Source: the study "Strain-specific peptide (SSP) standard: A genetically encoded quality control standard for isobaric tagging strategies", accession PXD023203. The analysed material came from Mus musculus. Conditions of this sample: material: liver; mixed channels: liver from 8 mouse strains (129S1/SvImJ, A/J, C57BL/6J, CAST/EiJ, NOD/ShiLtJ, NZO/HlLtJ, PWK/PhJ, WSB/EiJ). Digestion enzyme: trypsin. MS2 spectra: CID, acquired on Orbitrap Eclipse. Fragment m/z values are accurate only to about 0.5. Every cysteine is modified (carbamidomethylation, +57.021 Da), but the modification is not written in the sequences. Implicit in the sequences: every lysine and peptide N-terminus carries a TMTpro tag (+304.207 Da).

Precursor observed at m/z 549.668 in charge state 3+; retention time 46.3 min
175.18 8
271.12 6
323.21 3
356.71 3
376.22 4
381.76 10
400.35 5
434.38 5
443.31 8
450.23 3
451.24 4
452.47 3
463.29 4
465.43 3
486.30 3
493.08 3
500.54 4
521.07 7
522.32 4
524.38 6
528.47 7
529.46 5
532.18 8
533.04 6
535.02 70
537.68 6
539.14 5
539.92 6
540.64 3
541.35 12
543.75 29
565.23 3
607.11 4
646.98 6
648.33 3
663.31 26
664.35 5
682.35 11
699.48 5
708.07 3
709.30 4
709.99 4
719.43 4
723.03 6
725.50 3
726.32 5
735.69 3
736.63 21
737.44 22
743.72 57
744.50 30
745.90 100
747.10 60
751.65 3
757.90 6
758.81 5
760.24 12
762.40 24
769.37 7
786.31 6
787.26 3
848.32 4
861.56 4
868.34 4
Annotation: 175.18 [y1+ +R], 541.35 [y4+ +PIR], 699.48 [y6+ +GT], 786.31 [y7+ +S], 443.31 [y8++ +V], 376.22 [b1+ +A], 463.29 [b2+ +S], 663.31 [b4+ +SI], 762.40 [b5+ +V], 381.76 [b5++], 861.56 [b6+ +V], 737.44 [b12++], 682.35 [y6-NH3+], 522.32 [a3+], 543.75 [precursor-H2O+++], 664.35 [b4+ iso1], 787.26 [y7+ iso1]
Candidate peptides:
#1 ASSIVVSGTPIRR - confident, 99%
Chemical formula: C65[13C]7H128N20[15N]2O21 | Monoisotopic mass: 1645.9800 Da | Share of listed intensity explained: 26% | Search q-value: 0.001 | Taxon: Mus musculus